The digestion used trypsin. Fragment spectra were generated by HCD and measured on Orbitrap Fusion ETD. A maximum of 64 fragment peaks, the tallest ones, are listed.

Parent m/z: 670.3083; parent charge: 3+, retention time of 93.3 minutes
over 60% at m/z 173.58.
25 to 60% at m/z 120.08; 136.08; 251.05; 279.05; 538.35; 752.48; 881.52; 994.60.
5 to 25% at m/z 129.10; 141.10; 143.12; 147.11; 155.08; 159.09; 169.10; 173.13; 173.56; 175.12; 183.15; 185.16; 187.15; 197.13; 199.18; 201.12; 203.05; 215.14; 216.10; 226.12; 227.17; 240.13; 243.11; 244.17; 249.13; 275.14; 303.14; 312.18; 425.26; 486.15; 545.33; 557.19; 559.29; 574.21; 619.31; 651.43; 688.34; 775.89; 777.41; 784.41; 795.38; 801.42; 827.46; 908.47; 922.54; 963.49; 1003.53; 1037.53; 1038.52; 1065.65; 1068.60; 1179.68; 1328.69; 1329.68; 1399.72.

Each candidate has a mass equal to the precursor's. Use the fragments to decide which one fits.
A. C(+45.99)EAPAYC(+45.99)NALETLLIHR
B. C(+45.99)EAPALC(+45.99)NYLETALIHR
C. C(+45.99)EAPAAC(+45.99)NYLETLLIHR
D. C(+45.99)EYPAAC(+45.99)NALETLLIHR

It's D: C(+45.99)EYPAAC(+45.99)NALETLLIHR.

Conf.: high, 99%
Peak identities:
136.08 imm(Y)
141.10 int. PA-CO
169.10 int. PA
175.12 y1
187.15 int. TL-CO
197.13 int. TL-H2O
199.18 int. LL-CO
215.14 int. TL
227.17 int. LL
240.13 int. PAA
251.05 a2
279.05 b2
312.18 y2
425.26 y3
538.35 y4
574.21 int. PAAC(+45.99)NA
651.43 y5
752.48 y6
775.89 y14-NH3++
784.41 y14++
881.52 y7
994.60 y8
1065.65 y9
1179.68 y10
1328.69 y11
1399.72 y12